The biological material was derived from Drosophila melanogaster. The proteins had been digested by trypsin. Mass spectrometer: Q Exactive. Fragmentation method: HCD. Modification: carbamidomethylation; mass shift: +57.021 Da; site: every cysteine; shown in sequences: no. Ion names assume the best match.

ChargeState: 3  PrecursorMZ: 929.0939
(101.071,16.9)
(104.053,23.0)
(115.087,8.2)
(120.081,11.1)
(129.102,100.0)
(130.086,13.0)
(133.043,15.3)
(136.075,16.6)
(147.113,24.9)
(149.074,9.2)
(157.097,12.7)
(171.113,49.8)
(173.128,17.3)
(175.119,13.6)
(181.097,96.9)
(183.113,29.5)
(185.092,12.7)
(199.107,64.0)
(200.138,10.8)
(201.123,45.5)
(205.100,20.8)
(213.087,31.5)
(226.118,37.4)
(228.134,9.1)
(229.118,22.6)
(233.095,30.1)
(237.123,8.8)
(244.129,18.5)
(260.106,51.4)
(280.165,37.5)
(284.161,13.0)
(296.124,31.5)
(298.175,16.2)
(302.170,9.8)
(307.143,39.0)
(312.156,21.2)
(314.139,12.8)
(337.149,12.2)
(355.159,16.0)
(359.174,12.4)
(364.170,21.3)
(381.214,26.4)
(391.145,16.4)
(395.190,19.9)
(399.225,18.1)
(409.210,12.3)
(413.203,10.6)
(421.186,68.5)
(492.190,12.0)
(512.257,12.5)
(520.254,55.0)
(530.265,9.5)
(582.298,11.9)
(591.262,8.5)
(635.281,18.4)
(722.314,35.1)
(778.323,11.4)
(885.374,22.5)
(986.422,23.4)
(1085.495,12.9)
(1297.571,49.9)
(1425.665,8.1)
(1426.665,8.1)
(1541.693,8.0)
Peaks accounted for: 147.113 = y1, 307.143 = y2, 421.186 = y4, 520.254 = y5, 635.281 = y6, 722.314 = y7, 885.374 = y8, 986.422 = y9, 1085.495 = y10, 1297.571 = y12, 1425.665 = y13, 229.118 = b2, 129.102 = y1-H2O, 130.086 = y1-NH3, 409.210 = b4-H2O, 201.123 = a2, 298.175 = a3, 284.161 = TVT-H2O internal, 302.170 = TVT internal, 312.156 = PDV internal, 359.174 = MQV internal, 391.145 = MMQ internal, 399.225 = PTVT internal, 413.203 = DPTV internal, 492.190 = TMMQ internal, 530.265 = PTVTM internal, 101.071 = immonium Q, 104.053 = immonium M, 133.043 = immonium C(cam), 136.075 = immonium Y, 1426.665 = y13 M+1
Plausible peptides:
1) IDPTVTMMQVEDKPDVTYSDVGGCK (confidence 99%)
Formula: C117H189N29O43S3
Calculated mass: 2784.2656 Da
Error: -2.1 ppm
Explained intensity: 50%
Bond coverage: 12 of 24
Protein match: 26S proteasome regulatory subunit 7 (Rpt1, Q7KMQ0)
Residues: 157-181
Organism: Drosophila melanogaster